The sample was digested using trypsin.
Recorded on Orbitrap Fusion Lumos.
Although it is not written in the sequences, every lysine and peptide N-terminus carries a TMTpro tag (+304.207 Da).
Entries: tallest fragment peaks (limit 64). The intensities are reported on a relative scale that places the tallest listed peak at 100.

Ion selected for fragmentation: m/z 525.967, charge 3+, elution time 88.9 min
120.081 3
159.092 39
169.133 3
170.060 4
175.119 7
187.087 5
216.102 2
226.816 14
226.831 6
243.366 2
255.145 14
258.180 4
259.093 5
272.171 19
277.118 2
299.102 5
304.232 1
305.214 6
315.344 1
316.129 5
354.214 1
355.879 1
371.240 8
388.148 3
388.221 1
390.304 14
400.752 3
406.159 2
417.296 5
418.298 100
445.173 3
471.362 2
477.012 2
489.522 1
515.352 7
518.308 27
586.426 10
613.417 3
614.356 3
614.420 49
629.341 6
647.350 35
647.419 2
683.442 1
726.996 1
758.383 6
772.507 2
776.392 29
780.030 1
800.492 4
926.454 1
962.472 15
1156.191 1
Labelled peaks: b1 at 418.298, b3 at 614.420, W immonium at 159.092, y5 at 647.350, y6 at 776.392, y4 at 518.308, y2 at 272.171, y7 at 962.472, y2-NH3 at 255.145, a1 at 390.304, a3 at 586.426, y3 at 371.240, b2 at 515.352, y1 at 175.119, tag ion at 305.214, y5-H2O at 629.341, y6-H2O at 758.383, internal WE at 316.129, internal EE at 259.093, b4 at 800.492, F immonium at 120.081, internal WEE at 445.173, internal EEF-H2O at 388.148, internal EEF at 406.159, internal EF at 277.118, a4 at 772.507, y3-NH3 at 354.214
Candidates:
#1 IPVWEEFVPR [99%]
Chemical formula: C70[13C]7H115N15[15N]2O18; Calculated mass: 1574.8782 Da; Explained intensity: 85%; Bonds covered: 9 of 9; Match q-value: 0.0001; Neutral mass: 1574.879 Da; Order taken from the database: none